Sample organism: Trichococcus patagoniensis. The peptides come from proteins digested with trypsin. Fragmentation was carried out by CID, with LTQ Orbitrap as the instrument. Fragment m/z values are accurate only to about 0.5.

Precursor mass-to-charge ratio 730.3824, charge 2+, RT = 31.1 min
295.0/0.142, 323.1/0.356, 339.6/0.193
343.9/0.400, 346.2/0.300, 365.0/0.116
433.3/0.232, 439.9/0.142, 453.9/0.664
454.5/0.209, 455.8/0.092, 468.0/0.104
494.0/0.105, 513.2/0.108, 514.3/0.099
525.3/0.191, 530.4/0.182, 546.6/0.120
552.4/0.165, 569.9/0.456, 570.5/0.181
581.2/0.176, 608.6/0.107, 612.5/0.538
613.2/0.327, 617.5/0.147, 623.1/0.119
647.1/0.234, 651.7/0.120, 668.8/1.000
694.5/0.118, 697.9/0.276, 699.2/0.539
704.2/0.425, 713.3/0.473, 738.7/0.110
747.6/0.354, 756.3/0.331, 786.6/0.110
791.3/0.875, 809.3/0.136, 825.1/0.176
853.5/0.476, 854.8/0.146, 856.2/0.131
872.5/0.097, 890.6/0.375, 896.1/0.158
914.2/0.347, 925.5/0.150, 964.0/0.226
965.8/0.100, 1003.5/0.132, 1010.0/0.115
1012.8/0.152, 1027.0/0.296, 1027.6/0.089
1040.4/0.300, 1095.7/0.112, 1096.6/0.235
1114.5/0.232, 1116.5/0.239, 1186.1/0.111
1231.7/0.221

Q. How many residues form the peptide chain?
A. It contains 14 residues.

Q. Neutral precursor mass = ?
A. 1458.750 Da, i.e. (m/z − 1.00728) × 2.

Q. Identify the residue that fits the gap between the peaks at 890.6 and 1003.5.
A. Measured gap 112.9 versus residue mass 113.1: a match to leucine or isoleucine (L/I).

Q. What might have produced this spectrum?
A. NNDLLVSSALSGNR - confident, 99%

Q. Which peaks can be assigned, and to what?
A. 346.2 y3, 433.3 y4, 704.2 y7, 791.3 y8, 890.6 y9, 1003.5 y10, 1116.5 y11, 1231.7 y12, 343.9 b3, 756.3 b7, 914.2 b9, 1027.6 b10, 1114.5 b11, 439.9 b4-NH3

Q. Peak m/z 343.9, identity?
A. Peak m/z 343.9 -> b3: the first 3 residues (NND), charge 1+.